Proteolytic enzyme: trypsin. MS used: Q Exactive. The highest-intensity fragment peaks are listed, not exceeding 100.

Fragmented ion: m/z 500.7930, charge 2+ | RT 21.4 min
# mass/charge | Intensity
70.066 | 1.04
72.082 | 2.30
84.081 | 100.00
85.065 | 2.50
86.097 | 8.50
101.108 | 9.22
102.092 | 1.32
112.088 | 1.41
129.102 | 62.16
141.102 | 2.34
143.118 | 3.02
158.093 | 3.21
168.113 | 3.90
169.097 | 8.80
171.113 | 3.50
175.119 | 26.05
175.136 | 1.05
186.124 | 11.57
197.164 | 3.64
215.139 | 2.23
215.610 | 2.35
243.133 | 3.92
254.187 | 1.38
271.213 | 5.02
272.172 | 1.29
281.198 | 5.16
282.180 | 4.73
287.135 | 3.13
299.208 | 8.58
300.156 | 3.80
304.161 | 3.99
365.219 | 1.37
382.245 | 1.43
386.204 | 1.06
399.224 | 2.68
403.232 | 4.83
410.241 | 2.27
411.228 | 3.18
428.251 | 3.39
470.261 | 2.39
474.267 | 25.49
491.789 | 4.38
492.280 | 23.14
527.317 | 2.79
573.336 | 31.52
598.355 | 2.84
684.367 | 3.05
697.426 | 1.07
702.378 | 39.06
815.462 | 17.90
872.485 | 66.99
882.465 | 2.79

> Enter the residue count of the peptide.
Number of residues: 9.

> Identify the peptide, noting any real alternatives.
* KGIEVAVER [99%]

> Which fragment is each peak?
immonium K-17	84.081
y8	872.485
y6	702.378
y5	573.336
y1	175.119
y4	474.267
parent-17^2	492.280
y7	815.462
b2	186.124
a1	101.108
b2-17	169.097
b3	299.208
immonium L/I	86.097
b3-18	281.198
a3	271.213
y3	403.232
b3-17	282.180
parent-18^2	491.789
y2	304.161
internal IE	243.133
b2-18	168.113
internal GIE	300.156
internal GI	171.113
b4	428.251
y1-17	158.093
b4-17	411.228
y2-17	287.135
y6-18	684.367
internal GI-28	143.118
b6	598.355
b5	527.317
internal GIEV	399.224
immonium V	72.082
b4-18	410.241
internal IE-28	215.139
immonium R-17	112.088
b7	697.426
y3-17	386.204